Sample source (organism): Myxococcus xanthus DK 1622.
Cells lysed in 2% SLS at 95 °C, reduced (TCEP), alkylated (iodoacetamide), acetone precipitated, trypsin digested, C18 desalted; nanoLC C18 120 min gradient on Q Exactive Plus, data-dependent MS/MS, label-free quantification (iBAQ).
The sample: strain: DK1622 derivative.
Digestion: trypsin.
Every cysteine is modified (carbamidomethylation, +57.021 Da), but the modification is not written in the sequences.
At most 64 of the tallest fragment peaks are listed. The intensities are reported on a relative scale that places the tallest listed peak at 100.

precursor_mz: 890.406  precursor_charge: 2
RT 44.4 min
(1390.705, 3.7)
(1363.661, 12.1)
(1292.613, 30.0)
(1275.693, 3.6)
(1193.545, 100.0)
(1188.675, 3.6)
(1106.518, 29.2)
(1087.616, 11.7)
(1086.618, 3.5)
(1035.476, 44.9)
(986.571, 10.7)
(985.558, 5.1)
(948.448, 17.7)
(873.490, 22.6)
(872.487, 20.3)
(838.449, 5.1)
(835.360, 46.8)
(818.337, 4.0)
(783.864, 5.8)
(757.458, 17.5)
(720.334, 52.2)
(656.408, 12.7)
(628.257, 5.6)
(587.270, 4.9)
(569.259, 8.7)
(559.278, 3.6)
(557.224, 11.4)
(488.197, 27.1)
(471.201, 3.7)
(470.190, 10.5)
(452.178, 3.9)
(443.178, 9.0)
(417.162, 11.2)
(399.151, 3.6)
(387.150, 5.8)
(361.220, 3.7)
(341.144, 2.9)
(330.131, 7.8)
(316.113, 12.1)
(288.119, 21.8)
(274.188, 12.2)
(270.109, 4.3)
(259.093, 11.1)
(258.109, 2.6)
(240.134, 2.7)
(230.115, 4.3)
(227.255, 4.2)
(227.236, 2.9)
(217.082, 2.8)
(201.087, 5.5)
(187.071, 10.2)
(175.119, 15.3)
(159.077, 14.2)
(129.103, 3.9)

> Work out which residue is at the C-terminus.
That is arginine (R).

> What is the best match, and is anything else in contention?
TGEEAVSASIDGMEEVR
Certainty: 99%

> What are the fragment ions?
* 175.119 = y1 +R
* 274.188 = y2 +V
* 720.334 = y6
* 835.360 = y7 +D
* 948.448 = y8 +I
* 1035.476 = y9 +S
* 1106.518 = y10 +A
* 1193.545 = y11 +S
* 1292.613 = y12 +V
* 1363.661 = y13 +A
* 159.077 = b2 +TG
* 288.119 = b3 +E
* 417.162 = b4 +E
* 488.197 = b5 +A
* 587.270 = b6 +V
* 818.337 = y7-NH3
* 270.109 = b3-H2O
* 399.151 = b4-H2O
* 470.190 = b5-H2O
* 569.259 = b6-H2O
* 187.071 = internal GE
* 201.087 = internal EA
* 259.093 = internal EE
* 316.113 = internal GEE
* 330.131 = internal EEA
* 387.150 = internal GEEA

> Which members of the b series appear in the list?
b2, b3, b4, b5 and b6.

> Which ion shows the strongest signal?
Ion: y11. m/z: 1193.545. Corresponds to the last 11 residues (SASIDGMEEVR), charge 1+.

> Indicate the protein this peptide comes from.
Methyl accepting chemotaxis protein (MXAN_3668, Q1D668), residues 304 to 320.